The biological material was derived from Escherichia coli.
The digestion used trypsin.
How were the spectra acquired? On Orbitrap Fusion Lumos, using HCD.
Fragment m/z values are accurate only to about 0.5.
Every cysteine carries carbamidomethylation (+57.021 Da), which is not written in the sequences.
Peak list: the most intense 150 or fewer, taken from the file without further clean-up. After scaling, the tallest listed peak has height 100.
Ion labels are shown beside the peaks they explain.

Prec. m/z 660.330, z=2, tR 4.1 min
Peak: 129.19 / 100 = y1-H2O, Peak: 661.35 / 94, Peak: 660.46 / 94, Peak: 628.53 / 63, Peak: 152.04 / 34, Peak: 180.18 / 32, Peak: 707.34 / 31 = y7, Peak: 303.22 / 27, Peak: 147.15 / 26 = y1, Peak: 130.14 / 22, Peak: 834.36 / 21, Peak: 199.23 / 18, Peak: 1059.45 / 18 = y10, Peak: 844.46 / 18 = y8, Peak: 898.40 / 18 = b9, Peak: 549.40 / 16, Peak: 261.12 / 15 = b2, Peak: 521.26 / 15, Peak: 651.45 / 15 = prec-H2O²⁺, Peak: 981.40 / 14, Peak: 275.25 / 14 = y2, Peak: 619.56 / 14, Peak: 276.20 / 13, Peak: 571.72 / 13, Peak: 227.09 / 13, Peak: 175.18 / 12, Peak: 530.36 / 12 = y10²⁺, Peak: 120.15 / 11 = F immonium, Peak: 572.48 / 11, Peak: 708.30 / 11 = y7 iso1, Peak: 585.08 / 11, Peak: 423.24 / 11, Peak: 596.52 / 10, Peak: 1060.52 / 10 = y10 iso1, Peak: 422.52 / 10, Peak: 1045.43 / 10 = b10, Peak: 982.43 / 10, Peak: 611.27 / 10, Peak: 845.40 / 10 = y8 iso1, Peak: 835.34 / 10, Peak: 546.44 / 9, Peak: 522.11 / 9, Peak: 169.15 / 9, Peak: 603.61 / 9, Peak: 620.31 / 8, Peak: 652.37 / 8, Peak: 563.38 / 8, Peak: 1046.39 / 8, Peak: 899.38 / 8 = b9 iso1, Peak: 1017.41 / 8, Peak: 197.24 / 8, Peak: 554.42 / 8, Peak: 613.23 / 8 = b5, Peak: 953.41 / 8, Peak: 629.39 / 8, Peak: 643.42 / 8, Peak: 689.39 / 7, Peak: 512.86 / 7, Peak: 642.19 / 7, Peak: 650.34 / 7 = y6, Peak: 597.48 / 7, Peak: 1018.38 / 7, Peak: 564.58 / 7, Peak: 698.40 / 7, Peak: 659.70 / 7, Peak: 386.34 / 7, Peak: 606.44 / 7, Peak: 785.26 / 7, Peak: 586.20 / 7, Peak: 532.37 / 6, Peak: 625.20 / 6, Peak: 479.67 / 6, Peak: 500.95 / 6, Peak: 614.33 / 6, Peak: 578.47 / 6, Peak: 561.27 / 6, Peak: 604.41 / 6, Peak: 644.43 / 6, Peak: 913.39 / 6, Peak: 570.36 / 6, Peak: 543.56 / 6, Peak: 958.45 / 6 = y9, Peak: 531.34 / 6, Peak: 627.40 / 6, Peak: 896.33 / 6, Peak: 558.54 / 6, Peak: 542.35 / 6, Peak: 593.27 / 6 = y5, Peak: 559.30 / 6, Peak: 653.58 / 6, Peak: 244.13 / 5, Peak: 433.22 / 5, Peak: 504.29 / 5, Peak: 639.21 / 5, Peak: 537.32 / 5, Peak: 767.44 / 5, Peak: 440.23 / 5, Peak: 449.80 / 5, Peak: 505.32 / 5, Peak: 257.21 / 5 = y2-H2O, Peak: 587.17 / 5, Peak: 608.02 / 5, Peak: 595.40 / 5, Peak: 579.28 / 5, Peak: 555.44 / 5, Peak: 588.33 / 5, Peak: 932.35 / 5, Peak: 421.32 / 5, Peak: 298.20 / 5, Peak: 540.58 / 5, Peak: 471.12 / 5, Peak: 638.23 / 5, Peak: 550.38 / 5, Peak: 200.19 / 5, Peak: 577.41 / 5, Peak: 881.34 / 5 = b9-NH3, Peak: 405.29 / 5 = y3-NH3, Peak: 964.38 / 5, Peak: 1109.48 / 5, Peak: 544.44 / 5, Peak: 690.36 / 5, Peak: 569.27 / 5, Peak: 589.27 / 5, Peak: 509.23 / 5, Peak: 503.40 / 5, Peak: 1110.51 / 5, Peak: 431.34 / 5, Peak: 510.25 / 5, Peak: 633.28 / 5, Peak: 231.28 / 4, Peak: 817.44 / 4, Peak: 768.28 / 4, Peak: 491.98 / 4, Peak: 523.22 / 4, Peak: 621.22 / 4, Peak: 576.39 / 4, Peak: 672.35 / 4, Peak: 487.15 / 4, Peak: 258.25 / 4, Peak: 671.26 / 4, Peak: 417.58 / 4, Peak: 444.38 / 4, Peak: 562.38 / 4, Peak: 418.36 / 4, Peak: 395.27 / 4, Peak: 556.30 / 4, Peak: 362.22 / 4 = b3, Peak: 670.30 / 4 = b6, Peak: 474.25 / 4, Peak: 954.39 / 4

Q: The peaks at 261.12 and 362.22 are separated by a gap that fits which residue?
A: The step is 101.10; threonine (T) has residue mass 101.05 and matches it.

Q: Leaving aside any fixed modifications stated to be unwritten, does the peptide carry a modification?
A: Yes; oxidation on M2.

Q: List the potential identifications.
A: {"LM(ox)TNHGGGNFKK": "almost certain, 99%"}

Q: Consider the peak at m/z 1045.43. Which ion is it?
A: The peak at m/z 1045.43 is assigned to b10, which represents the first 10 residues (LMTNHGGGNF), charge 1+.

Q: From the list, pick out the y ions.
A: y1, y2, y5, y6, y7, y8, y9 and y10.

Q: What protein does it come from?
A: Histidine--tRNA ligase (hisS, P60908), residues 360 to 371.